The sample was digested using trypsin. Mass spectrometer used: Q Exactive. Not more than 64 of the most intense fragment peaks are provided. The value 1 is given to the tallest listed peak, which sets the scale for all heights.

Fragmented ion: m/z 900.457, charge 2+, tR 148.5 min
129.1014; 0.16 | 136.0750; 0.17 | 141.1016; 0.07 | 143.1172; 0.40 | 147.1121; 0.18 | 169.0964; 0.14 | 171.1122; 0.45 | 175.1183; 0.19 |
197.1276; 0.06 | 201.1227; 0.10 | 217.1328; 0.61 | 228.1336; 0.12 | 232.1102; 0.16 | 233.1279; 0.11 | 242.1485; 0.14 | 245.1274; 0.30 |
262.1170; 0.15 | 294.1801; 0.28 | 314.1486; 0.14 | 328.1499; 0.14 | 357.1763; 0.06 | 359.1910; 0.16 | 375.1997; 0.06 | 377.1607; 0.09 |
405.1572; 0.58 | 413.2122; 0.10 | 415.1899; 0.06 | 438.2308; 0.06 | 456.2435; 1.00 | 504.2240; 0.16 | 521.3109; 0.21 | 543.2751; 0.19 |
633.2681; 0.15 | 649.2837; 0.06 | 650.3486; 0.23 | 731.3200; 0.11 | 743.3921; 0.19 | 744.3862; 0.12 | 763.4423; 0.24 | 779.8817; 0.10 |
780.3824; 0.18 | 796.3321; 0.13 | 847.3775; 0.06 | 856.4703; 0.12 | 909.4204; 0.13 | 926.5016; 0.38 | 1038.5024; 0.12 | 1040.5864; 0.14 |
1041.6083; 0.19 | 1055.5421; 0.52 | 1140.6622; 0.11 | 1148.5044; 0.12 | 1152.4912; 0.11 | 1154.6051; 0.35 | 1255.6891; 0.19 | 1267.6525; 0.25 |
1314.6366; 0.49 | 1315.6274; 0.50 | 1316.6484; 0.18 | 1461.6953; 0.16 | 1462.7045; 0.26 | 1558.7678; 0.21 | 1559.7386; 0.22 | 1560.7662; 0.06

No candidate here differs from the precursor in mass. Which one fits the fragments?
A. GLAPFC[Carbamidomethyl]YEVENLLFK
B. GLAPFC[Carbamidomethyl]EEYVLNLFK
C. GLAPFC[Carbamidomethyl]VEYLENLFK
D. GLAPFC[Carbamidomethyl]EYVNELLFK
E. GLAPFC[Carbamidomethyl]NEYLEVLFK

Answer: C

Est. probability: 99%
Identified fragments: int(PFC[Carbamidomethyl]) at 405.1572; y8 at 1055.5421; y10 at 1314.6366; b2 at 171.1122; a2 at 143.1172; y7 at 926.5016; y9 at 1154.6051; y2 at 294.1801; y11 isotope at 1462.7045; y6 at 763.4423; y5 at 650.3486; y12 at 1558.7678; y4 at 521.3109; y1 at 147.1121; y12++ isotope at 780.3824; imm. Y at 136.0750; int(PFC[Carbamidomethyl]V) at 504.2240; y11 at 1461.6953; y1-H2O at 129.1014; int(PFC[Carbamidomethyl]VE) at 633.2681; b3 at 242.1485; int(PFC[Carbamidomethyl]VEY) at 796.3321; y8-NH3 at 1038.5024; y12++ at 779.8817; int(LEN) at 357.1763; int(NLF) at 375.1997